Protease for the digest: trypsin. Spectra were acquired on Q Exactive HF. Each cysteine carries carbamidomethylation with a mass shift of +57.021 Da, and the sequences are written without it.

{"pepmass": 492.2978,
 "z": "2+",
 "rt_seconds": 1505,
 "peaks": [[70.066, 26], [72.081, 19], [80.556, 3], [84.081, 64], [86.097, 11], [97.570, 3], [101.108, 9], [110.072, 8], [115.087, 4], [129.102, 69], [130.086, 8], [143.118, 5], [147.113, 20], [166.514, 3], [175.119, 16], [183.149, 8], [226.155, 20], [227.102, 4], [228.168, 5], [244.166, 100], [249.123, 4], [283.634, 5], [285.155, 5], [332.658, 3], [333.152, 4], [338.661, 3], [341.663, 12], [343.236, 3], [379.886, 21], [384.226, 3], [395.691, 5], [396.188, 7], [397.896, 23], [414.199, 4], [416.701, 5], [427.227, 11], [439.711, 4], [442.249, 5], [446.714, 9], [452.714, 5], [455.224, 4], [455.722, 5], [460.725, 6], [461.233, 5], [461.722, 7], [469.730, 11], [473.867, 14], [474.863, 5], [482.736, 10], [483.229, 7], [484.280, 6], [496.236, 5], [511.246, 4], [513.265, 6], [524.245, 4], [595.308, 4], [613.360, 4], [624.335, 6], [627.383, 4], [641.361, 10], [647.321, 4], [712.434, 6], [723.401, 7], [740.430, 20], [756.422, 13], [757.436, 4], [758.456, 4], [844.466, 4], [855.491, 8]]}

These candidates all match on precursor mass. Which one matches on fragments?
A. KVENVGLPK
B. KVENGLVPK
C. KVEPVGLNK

Candidate B.

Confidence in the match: 99%
What each peak is:
70.07	immonium P
72.08	immonium V
84.08	immonium K-NH3
86.10	immonium L/I
101.11	a1
129.10	y1-H2O
130.09	y1-NH3
147.11	y1
226.16	y2-H2O
228.17	b2
244.17	y2
285.16	internal NGL
343.24	y3
384.23	internal NGLV
414.20	internal ENGL
511.25	b5-NH3
624.34	b6-NH3
627.38	y6
641.36	b6
712.43	a7
723.40	b7-NH3
740.43	b7
756.42	y7
855.49	y8